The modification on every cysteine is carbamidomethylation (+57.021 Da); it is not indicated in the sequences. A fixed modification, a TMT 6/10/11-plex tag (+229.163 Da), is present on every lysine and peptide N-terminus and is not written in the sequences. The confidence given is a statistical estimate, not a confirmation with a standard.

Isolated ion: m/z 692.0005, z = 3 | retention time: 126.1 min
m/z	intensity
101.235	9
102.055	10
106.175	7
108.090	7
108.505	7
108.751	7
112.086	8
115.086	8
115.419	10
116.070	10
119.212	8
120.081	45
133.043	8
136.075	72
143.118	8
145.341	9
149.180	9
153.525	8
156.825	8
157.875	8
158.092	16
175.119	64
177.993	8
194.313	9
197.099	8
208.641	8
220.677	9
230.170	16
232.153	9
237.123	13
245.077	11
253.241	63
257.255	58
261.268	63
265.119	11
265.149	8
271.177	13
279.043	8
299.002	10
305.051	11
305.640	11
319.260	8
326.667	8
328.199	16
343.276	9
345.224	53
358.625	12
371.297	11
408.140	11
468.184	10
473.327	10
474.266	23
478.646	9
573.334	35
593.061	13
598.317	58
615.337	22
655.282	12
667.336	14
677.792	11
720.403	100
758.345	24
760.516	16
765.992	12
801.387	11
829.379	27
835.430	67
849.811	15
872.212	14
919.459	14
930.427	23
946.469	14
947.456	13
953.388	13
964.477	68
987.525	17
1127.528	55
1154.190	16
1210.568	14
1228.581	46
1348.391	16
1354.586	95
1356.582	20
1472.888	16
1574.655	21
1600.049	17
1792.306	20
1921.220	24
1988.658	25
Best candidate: NRDCATYEDFVEGLR
Certainty: very strong
Mods: only the fixed ones
Molecular formula: C85[13C]4H137N24[15N]O30S
Error: +0.4 ppm
Share of listed intensity explained: 58%
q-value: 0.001
Order taken from the database: N1-D3, C4-A5, G13-L14
Labelled peaks: 175.12: y1+, 345.22: y3+, 474.27: y4+, 573.33: y5+, 720.40: y6+, 835.43: y7+, 964.48: y8+, 1127.53: y9+, 1228.58: y10+, 615.34: b3+, 947.46: b6+, 1354.59: b9+, 677.79: b9++, 158.09: y1-NH3+, 271.18: y2-NH3+, 328.20: y3-NH3+, 946.47: y8-H2O+, 1210.57: y10-H2O+, 598.32: b3-NH3+, 758.35: b4-NH3+, 829.38: b5-NH3+, 930.43: b6-NH3+, 919.46: a6+, 237.12: internal TY-CO, 245.08: internal ED, 265.12: internal TY, 408.14: internal YED, 102.06: immonium E, 112.09: immonium R-NH3, 120.08: immonium F, 133.04: immonium C(cam), 136.08: immonium Y, 230.17: tag ion

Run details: The sample under study is from Mytilus galloprovincialis. The sample: run type: fraction series; material: gills; mixed conditions: control, solvent control (acetone) and TDCPP 10 µg/L at 7 and 28 days; extract: high pH reversed-phase peptide fraction; fraction: fraction 2. Peptides were generated by digestion with trypsin. MS instrument: LTQ Orbitrap Elite.